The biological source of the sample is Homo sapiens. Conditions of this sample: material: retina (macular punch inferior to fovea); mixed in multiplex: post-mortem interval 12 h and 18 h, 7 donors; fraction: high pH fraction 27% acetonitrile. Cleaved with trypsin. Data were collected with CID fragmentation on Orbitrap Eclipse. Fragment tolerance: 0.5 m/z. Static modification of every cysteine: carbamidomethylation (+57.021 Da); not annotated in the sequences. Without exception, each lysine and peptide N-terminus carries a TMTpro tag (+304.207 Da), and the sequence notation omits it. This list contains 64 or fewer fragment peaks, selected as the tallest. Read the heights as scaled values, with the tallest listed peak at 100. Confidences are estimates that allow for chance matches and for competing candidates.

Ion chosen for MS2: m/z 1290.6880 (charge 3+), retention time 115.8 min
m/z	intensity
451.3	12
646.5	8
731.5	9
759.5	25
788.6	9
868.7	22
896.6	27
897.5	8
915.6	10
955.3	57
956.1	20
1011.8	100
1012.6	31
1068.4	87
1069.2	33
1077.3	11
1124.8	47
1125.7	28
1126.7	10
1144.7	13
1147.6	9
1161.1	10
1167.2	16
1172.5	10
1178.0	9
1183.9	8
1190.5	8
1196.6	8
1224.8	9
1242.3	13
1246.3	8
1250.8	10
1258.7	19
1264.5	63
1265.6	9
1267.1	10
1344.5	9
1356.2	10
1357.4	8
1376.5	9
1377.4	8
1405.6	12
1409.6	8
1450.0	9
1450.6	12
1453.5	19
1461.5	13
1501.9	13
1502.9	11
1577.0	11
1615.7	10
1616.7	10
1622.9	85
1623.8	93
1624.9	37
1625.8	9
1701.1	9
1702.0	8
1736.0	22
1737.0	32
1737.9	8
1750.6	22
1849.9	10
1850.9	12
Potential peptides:
1. VLELPYQGEELSM[Oxidation]VILLPDDIEDESTGLK [toss-up]
Observed mass: 3869.042 Da
Peak assignments: 451.3 [y1], 646.5 [b3], 731.5 [a4], 759.5 [b4], 788.6 [b11²⁺], 868.7 [y13²⁺], 955.3 [b14²⁺], 1011.8 [b15²⁺], 1068.4 [b16²⁺], 1124.8 [b17²⁺], 1147.6 [b7], 1196.6 [y19-NH3²⁺], 1409.6 [b22²⁺], 1622.9 [y12], 1623.8 [y12+i], 1736.0 [y13]